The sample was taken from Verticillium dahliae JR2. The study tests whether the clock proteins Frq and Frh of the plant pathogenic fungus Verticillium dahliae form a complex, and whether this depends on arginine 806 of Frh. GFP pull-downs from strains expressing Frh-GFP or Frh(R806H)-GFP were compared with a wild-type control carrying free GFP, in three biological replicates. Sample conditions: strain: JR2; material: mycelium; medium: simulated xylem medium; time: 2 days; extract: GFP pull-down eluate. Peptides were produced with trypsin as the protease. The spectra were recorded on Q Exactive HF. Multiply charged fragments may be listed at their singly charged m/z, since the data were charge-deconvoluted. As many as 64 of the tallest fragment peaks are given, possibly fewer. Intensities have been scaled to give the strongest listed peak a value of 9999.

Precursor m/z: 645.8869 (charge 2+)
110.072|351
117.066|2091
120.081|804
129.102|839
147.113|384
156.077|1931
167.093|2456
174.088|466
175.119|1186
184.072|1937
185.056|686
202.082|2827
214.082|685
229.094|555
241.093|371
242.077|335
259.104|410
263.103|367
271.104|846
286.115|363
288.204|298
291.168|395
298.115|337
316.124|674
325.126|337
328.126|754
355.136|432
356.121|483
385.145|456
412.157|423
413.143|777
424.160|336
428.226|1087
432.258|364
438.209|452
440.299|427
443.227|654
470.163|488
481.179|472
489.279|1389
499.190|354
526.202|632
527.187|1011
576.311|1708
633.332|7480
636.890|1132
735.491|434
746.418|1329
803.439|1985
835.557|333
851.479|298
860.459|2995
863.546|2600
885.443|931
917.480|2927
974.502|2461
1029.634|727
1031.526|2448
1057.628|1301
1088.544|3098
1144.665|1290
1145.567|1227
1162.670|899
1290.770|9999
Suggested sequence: GLIRPVVQH(cam)SK
Est. probability: 40%
Other contenders: another sequence or form (prob. 60%)
Measured neutral mass: 1289.759 Da
Annotation: {"110.072": "imm(H)", "129.102": "y1-H2O", "147.113": "y1", "428.226": "y3", "440.299": "b4", "636.890": "precursor-H2O++", "735.491": "b7", "835.557": "a8", "851.479": "y7", "863.546": "b8", "1029.634": "a9", "1057.628": "b9", "1144.665": "b10", "1290.770": "precursor"}